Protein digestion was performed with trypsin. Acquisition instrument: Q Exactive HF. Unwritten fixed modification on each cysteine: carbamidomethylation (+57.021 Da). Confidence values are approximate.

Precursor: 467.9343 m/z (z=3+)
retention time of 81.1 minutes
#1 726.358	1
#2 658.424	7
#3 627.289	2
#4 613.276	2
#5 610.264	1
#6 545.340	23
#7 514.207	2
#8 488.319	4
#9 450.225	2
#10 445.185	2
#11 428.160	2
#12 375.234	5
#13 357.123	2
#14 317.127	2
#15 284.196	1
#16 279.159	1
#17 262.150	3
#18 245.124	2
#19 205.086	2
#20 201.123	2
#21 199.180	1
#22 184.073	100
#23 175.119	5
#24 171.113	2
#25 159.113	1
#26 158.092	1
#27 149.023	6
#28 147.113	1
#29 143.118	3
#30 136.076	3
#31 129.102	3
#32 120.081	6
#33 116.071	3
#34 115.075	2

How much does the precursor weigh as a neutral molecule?
1400.781 Da [(m/z − 1.00728) × 3].

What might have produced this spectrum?
1. QMNALSVLGLLSR - 99%

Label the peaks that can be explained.
- y1-NH3, 158.092
- y1, 175.119
- y2-NH3, 245.124
- y2, 262.150
- int(LGL), 284.196
- int(MNA), 317.127
- b3-NH3, 357.123
- y3, 375.234
- b4-NH3, 428.160
- b4, 445.185
- y4, 488.319
- y5, 545.340
- b6-H2O, 627.289
- y6, 658.424
- b7-H2O, 726.358

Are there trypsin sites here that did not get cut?
No missed cleavages.

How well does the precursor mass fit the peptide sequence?
The computed m/z is 467.9343; the error is therefore +0.1 ppm.

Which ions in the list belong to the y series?
y1, y2, y3, y4, y5 and y6.

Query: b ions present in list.
b4.